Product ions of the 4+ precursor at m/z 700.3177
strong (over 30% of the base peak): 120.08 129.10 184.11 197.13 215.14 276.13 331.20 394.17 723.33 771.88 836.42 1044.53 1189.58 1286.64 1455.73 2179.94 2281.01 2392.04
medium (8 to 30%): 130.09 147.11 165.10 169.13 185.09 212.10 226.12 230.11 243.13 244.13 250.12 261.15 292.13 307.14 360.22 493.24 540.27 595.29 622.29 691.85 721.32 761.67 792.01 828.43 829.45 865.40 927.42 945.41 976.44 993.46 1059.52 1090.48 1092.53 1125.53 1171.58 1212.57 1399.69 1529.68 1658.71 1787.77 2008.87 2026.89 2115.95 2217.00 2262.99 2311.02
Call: ELFQTPGHTEESM(ox)TDDKITEVSC(cam)K [99%]
Molecular formula: C116H184N30O46S2 | Monoisotopic mass: 2797.2422 Da | Mass error: -0.2 ppm | Explained intensity: 49% | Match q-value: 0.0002 | Stretches of unproven order: E1-L2, F3-Q4, P6-T9, S12-D15, D16-K17
Peak assignments:
120.08  F immonium
129.10  y1-H2O
130.09  y1-NH3
147.11  y1
212.10  int QT-H2O
215.14  a2
230.11  int QT
243.13  b2
244.13  int DK
276.13  int FQ
307.14  y2
394.17  y3
493.24  y4
540.27  y9++
622.29  y5
723.33  y6
836.42  y7
1090.48  y19++
1529.68  y13
1658.71  y14
1787.77  y15
2008.87  y17-NH3
2115.95  y19-CH4SO
2179.94  y19
2217.00  y20-CH4SO
2262.99  y20-H2O
2281.01  y20
2392.04  y21-NH3

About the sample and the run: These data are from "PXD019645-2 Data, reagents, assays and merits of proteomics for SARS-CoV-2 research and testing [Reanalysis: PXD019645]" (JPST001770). Protease: trypsin. The instrument used was Orbitrap Fusion Lumos.